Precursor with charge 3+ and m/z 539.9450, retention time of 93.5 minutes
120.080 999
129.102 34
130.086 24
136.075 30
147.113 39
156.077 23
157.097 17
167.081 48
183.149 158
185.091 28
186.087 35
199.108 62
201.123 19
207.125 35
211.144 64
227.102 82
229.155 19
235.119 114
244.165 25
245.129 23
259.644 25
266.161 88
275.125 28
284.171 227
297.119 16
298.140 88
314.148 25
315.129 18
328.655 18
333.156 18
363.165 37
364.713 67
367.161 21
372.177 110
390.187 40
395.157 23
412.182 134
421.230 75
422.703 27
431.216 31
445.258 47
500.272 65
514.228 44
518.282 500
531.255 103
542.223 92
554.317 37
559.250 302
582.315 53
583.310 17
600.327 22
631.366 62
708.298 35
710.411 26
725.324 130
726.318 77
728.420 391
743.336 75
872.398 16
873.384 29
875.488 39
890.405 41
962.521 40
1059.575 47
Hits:
* PEANFPSFPLPHHK (prob. 0.99)
Modified residues: none | Precursor error: +2.0 ppm | Explained intensity: 89% | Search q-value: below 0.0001 | Termini: one end was not made by the enzyme
Identified fragments: y1 147.113 | y2 284.171 | y3 421.230 | y4 518.282 | y4++ 259.644 | y5 631.366 | y6 728.420 | y6++ 364.713 | y7 875.488 | y8 962.521 | y9 1059.575 | b2 227.102 | b3 298.140 | b4 412.182 | b5 559.250 | b7 743.336 | b8 890.405 | y1-H2O 129.102 | y1-NH3 130.086 | y2-H2O 266.161 | y4-H2O 500.272 | b4-NH3 395.157 | b5-NH3 542.223 | b7-H2O 725.324 | b8-H2O 872.398 | b8-NH3 873.384 | a2 199.108 | a5 531.255 | int PS-CO 157.097 | int PS-H2O 167.081 | int PL-CO 183.149 | int PS 185.091 | int AN 186.087 | int PH-CO 207.125 | int PL 211.144 | int PH 235.119 | int FP 245.129 | int HH 275.125 | int EAN-H2O 297.119 | int EAN 315.129 | int ANF 333.156 | int PHH 372.177 | int PLPH 445.258 | int PLPHH 582.315 | Imm-F 120.080

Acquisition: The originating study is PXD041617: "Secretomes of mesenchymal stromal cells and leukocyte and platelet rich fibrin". Source organism: Homo sapiens. The sample: material: L-PRF conditioned medium; extract: conditioned medium, 3 kDa ultrafiltration. The protease used was trypsin. The measurements used LTQ Orbitrap Elite as the mass spectrometer and HCD for fragmentation.